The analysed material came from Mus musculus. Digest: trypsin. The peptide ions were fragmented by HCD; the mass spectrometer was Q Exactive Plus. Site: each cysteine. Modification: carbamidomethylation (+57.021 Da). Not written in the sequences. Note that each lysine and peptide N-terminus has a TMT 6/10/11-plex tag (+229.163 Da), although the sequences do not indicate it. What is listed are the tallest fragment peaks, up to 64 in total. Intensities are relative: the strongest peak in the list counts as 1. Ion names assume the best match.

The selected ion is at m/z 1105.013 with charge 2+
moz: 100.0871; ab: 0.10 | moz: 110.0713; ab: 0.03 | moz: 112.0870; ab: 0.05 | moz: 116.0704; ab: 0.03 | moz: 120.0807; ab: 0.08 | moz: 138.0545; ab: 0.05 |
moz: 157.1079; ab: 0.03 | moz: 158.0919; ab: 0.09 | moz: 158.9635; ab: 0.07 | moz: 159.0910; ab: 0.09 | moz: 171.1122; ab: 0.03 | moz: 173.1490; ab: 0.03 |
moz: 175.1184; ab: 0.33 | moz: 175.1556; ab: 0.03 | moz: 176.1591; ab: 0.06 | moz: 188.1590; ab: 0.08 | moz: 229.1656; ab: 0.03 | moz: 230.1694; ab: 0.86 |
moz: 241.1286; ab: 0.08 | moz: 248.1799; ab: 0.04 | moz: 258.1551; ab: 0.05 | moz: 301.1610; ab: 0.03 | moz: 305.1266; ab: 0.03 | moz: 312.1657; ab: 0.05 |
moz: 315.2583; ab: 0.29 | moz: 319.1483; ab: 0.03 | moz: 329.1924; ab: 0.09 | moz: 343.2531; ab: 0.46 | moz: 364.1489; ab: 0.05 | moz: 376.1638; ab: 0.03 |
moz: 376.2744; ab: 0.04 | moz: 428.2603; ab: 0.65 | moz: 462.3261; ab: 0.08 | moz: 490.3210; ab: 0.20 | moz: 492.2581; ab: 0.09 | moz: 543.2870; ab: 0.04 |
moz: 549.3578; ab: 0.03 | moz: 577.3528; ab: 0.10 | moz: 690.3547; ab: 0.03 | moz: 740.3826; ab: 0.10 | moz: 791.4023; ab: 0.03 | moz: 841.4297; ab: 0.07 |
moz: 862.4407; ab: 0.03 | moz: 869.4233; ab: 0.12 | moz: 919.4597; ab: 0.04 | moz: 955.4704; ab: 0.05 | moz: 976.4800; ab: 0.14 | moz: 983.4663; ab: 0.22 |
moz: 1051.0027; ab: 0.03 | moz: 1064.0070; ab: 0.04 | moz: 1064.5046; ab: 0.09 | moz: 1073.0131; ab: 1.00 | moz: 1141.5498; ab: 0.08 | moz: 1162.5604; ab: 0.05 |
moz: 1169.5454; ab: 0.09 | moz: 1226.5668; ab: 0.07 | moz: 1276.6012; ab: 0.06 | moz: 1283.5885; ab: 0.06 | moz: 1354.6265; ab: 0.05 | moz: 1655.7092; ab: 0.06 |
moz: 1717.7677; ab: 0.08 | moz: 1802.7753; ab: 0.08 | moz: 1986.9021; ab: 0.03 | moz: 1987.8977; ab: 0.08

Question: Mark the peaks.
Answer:
* 175.1184 = y1 +R
* 492.2581 = y4 +VAM[Oxidation]
* 343.2531 = b1 +L
* 490.3210 = b2 +F
* 577.3528 = b3 +S
* 740.3826 = b4 +M[Dioxidation]
* 869.4233 = b5 +E
* 983.4663 = b6 +N
* 1169.5454 = b7 +W
* 1226.5668 = b8 +G
* 1283.5885 = b9 +G
* 1354.6265 = b10 +A
* 1717.7677 = b13 +TFD
* 157.1079 = y1-H2O
* 158.0919 = y1-NH3
* 258.1551 = y2-CH4SO
* 305.1266 = y2-NH3
* 329.1924 = y3-CH4SO
* 376.1638 = y3-NH3
* 428.2603 = y4-CH4SO
* 543.2870 = y5-CH4SO
* 690.3547 = y6-CH4SO
* 791.4023 = y7-CH4SO
* 862.4407 = y8-CH4SO
* 919.4597 = y9-CH4SO
* 976.4800 = y10-CH4SO
* 1162.5604 = y11-CH4SO
* 1276.6012 = y12-CH4SO
* 1655.7092 = y15-CH4SO
* 1802.7753 = y16-CH4SO
* 315.2583 = a1
* 462.3261 = a2
* 549.3578 = a3
* 841.4297 = a5
* 955.4704 = a6
* 1141.5498 = a7
* 1073.0131 = precursor-CH4SO 2+
* 364.1489 = internal TFD
* 112.0870 = imm. R-NH3
* 120.0807 = imm. F
* 159.0910 = imm. W
* 230.1694 = tag ion

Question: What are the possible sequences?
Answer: LFSM[Dioxidation]ENWGGATFDVAM[Oxidation]R, good

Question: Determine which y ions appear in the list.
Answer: y1 and y4.

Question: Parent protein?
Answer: Pyruvate carboxylase, mitochondrial (Pc, Q05920), residues 601 to 617 (shared; other genes: 1).